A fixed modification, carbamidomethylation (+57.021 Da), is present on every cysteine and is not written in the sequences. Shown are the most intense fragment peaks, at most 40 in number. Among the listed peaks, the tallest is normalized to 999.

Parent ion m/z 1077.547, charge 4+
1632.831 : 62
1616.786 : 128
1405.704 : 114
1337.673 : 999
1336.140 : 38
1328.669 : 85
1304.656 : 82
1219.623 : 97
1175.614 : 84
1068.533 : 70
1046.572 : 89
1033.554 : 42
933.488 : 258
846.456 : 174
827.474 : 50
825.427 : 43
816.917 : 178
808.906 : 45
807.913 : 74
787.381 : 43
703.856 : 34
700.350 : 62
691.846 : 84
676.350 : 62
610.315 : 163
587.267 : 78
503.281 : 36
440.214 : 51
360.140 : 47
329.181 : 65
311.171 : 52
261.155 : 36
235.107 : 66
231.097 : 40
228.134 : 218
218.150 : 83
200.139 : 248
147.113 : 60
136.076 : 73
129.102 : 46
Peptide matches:
1) [Carbamyl]-RAKTEKQRSDYARELEELSERLEEAGGVTSTQIELNK [60%]
Ions assigned: y1 = 147.113 | y2 = 261.155 | y4 = 503.281 | y9 = 1033.554 | y24++ = 1337.673 | b11++ = 703.856 | y1-H2O = 129.102 | y24-H2O++ = 1328.669 | Imm-Y = 136.076

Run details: The sample analysed here came from Homo sapiens. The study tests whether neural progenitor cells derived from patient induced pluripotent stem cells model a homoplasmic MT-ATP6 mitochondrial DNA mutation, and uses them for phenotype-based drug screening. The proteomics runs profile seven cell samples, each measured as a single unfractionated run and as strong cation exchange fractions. Experimental condition: method: strong cation exchange fractionation; extract: strong cation exchange peptide fraction; fraction: SCX fraction 4. Fragmentation = HCD.